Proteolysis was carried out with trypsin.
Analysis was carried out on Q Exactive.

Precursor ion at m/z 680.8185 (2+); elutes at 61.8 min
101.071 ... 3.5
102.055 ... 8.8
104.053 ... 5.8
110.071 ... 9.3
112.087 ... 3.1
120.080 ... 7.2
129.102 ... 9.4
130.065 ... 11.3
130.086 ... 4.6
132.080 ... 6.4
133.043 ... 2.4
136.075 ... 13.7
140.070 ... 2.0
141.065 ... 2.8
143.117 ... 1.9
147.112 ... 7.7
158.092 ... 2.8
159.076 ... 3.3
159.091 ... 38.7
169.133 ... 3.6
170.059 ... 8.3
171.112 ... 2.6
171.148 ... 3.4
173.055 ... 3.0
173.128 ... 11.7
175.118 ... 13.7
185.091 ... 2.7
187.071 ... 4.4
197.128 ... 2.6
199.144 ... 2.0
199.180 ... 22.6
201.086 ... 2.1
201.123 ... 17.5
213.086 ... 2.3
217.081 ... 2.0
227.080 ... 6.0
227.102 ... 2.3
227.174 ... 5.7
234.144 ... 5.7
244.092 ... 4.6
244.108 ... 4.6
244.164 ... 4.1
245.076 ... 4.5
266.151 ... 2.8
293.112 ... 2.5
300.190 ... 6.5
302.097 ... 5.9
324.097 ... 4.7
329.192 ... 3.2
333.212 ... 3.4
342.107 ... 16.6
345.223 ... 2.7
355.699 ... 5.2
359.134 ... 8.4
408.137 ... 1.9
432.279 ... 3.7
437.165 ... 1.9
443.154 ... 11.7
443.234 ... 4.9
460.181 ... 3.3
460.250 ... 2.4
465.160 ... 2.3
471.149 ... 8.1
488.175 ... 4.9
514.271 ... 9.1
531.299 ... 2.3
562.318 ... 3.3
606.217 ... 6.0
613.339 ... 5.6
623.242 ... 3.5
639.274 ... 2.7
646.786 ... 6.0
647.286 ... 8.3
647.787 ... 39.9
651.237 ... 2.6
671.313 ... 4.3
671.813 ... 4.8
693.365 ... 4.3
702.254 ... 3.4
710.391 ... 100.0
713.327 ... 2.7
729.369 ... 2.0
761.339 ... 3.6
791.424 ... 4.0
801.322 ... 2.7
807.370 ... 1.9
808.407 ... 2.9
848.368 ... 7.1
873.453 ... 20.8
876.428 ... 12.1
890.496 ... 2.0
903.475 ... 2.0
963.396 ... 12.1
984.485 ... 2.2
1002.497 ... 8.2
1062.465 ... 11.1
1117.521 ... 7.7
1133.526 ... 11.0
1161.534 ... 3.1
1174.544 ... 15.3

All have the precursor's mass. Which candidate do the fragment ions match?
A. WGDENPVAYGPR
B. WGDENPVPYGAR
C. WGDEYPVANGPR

It's C: WGDEYPVANGPR. Matched b and y ions per candidate: 9 for A, 8 for B and 15 for C.

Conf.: 99%
Labelled peaks: 102.055 is imm. E | 112.087 is imm. R-NH3 | 136.075 is imm. Y | 158.092 is y1-NH3+ | 159.091 is imm. W | 175.118 is y1+ | 244.108 is b2+ | 302.097 is internal GDE | 329.192 is y3+ | 355.699 is y7++ | 359.134 is b3+ | 408.137 is internal DEY | 443.234 is y4+ | 460.181 is a4+ | 465.160 is internal GDEY | 488.175 is b4+ | 514.271 is y5+ | 613.339 is y6+ | 623.242 is a5+ | 651.237 is b5+ | 671.813 is prec-H2O++ | 693.365 is y7-NH3+ | 710.391 is y7+ | 873.453 is y8+ | 984.485 is y9-H2O+ | 1002.497 is y9+ | 1117.521 is y10+ | 1174.544 is y11+